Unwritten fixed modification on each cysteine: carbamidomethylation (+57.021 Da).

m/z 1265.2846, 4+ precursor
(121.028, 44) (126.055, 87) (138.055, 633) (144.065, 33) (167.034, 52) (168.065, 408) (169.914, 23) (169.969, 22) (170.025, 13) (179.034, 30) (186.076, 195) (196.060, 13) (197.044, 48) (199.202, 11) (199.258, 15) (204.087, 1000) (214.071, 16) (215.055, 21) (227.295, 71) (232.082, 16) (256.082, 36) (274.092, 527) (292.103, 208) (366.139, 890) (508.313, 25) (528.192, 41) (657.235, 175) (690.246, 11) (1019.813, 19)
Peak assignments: nothing assigned
Call: unassigned

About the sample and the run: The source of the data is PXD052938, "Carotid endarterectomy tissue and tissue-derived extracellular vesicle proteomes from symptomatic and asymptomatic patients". Sample source (organism): Homo sapiens. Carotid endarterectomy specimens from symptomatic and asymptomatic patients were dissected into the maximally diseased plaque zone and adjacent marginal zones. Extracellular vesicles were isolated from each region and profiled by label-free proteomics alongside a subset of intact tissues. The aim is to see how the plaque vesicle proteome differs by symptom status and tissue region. Enzyme: trypsin. Instrument: Orbitrap Exploris 480, HCD.